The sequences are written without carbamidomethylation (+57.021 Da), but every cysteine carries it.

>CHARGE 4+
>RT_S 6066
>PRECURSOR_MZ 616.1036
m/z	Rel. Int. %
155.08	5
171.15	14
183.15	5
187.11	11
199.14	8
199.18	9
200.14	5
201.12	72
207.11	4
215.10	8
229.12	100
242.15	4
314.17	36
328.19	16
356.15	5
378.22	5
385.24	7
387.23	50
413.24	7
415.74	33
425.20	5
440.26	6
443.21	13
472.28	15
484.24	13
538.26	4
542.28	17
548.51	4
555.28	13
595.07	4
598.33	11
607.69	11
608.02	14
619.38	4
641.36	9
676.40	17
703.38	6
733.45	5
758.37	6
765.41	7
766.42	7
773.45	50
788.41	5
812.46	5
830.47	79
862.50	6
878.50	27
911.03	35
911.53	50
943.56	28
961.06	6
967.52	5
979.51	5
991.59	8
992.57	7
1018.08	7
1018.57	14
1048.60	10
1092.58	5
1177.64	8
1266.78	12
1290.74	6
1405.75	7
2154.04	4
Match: VEVVDVPEEKAPLIIGPGGSTVKK
Posterior probability: 0.99
Modifications: none
Theoretical neutral mass: 2460.3839 Da
Mass error: +0.5 ppm
Backbone bonds with an ion: 14 of 23
Source protein: Polyribonucleotide nucleotidyltransferase (pnp, O66593)
Position in protein: 556-579
Precursor neutral mass: 2460.385 Da
Order not shown by the fragments: V1-E2, K10-A11, P12-L13, G19-K24
Assignments: 229.12 is b2; 830.47 is y9; 201.12 is a2; 773.45 is y8; 911.53 is y18^2+ 13C; 387.23 is y8^2+; 314.17 is VVD internal; 911.03 is y18^2+; 415.74 is y9^2+; 943.56 is y10; 676.40 is y7; 542.28 is b5; 328.19 is b3; 472.28 is y10^2+; 171.15 is VV-CO internal; 608.02 is y18^3+ 13C; 555.28 is PEEKA internal; 484.24 is PEEK internal; 443.21 is EVVD internal; 1266.78 is y13; 607.69 is y18^3+; 187.11 is VD-CO internal; 199.14 is VV internal; 215.10 is VD internal; 413.24 is VVDV internal; 1405.75 is b13; 1018.08 is y20^2+; 703.38 is b13^2+; 862.50 is y17^2+; 155.08 is GP internal; 378.22 is y8-H2O^2+; 200.14 is KA internal; 812.46 is y9-H2O; 733.45 is y15^2+; 356.15 is PEE internal; 619.38 is y6

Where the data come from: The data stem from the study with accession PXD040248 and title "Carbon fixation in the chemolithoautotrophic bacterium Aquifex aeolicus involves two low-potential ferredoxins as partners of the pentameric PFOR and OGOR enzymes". Sample origin: Aquifex aeolicus. Conditions of this sample: strain: VF5; material: cells; medium: SME mineral medium with H2/CO2 and thiosulfate; time: late exponential phase; extract: soluble fraction. The protease used was trypsin. Fragmentation was carried out by HCD, with Q Exactive as the instrument.